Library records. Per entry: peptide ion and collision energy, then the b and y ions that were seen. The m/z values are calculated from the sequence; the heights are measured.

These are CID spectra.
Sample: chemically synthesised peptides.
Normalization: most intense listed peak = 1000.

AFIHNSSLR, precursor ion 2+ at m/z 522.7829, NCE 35
175.119:50 = y1
219.113:220 = b2
235.132:20 = b4 2+
288.203:20 = y2
332.197:40 = b3
357.188:1000 = y6 2+
375.235:50 = y3
413.730:870 = y7 2+
462.267:230 = y4
469.256:260 = b4
487.264:200 = y8 2+
576.310:870 = y5
583.299:100 = b5
670.331:40 = b6
713.369:960 = y6
757.363:30 = b7
826.453:260 = y7
870.447:50 = b8

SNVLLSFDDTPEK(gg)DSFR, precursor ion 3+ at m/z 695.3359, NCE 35
202.082:40 = b2
262.627:30 = y4 2+
301.151:140 = b3
383.696:30 = y5 2+
409.219:50 = y3
414.235:120 = b4
448.217:10 = y6 2+
496.743:140 = y7 2+
524.246:50 = y4
527.319:120 = b5
547.267:90 = y8 2+
604.781:60 = y9 2+
614.351:130 = b6
662.294:230 = y10 2+
735.828:400 = y11 2+
761.419:60 = b7
766.384:30 = y5
779.344:1000 = y12 2+
835.886:580 = y13 2+
838.394:40 = b14 2+
876.446:120 = b8
881.910:40 = b15 2+
892.429:610 = y14 2+
895.427:90 = y6
941.963:180 = y15 2+
955.444:240 = b16 2+
991.473:30 = b9
992.480:50 = y7
998.984:20 = y16 2+
1092.521:40 = b10
1093.527:30 = y8
1318.616:10 = b12

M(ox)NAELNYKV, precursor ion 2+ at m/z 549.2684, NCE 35
246.181:458 = y2
262.086:491 = b2
318.689:34 = y5 2+
333.123:475 = b3
383.211:17 = y6 2+
409.245:458 = y3
462.165:407 = b4
475.751:34 = y8 2+
490.729:390 = b8 2+
523.287:661 = y4
575.249:237 = b5
636.372:593 = y5
689.292:237 = b6
765.414:898 = y6
836.451:1000 = y7
852.356:695 = b7
950.494:85 = y8
980.451:85 = b8

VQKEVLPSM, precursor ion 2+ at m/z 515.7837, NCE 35
228.134:110 = b2
237.090:50 = y2
334.143:990 = y3
356.229:20 = b3
397.742:30 = b7 2+
402.220:20 = y7 2+
441.258:130 = b8 2+
447.227:410 = y4
466.250:30 = y8 2+
485.272:20 = b4
584.340:350 = b5
675.338:20 = y6
697.424:1000 = b6
794.477:20 = b7
803.433:370 = y7
881.509:40 = b8
931.492:20 = y8